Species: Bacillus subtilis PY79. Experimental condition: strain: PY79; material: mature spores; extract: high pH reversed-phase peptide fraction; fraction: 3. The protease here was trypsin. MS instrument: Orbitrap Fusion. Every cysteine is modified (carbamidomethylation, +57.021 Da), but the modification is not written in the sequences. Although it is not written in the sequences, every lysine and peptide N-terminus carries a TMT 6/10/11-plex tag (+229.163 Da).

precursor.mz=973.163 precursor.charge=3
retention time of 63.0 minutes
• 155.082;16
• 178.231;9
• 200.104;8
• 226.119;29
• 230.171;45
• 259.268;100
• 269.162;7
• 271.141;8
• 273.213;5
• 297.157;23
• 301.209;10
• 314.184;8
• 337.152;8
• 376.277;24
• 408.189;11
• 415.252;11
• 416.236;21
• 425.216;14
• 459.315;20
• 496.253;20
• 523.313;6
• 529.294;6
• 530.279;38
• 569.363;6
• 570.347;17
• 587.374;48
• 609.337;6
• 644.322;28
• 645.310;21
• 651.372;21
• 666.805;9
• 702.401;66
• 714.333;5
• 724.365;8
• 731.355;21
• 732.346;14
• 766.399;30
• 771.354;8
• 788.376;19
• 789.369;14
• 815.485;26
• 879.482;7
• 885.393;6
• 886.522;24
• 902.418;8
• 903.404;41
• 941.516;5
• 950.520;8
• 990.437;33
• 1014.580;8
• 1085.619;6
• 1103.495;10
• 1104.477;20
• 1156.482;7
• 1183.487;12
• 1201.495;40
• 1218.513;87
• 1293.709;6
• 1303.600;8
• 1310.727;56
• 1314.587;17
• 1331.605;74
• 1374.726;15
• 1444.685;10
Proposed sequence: AN(+0.98)NNSGN(+0.98)SNNLLVPGAAQAIDQM(+15.99)K (confidence 0.40) or ANN(+0.98)NSGN(+0.98)SNNLLVPGAAQAIDQM(+15.99)K (confidence 0.30) or AN(+0.98)NN(+0.98)SGNSNNLLVPGAAQAIDQM(+15.99)K (confidence 0.10) or ANN(+0.98)N(+0.98)SGNSNNLLVPGAAQAIDQM(+15.99)K (confidence 0.10)
Source protein: Small, acid-soluble spore protein A (sspA, P04831); Protein positions: 2-25; Taxon: Bacillus subtilis
Peak annotations, assuming the first: 1218.513 b10; 1331.605 b11; 702.401 y4-CH4SO; 1310.727 y11-CH4SO; 587.374 y3-CH4SO; 230.171 whole tag; 903.404 b7; 1201.495 b10-NH3; 530.279 b3; 990.437 b8; 766.399 y4; 226.119 internal PGA; 644.322 b4; 815.485 y5-CH4SO; 376.277 y1; 886.522 y6-CH4SO; 297.157 internal PGAA; 731.355 b5; 651.372 y3; 416.236 b2; 1104.477 b9; 459.315 y2-CH4SO; 496.253 internal PGAAQA; 788.376 b6; 1314.587 b11-NH3; 155.082 internal PG; 1374.726 y11; 425.216 internal PGAAQ; 301.209 b1; 1444.685 b12; 950.520 y6; 771.354 b6-NH3; 200.104 internal AQ; 271.141 internal AAQ; 1014.580 y7-CH4SO; 879.482 y5; 1085.619 y8-CH4SO; 885.393 b7-H2O; 523.313 y2; 273.213 a1; 714.333 b5-NH3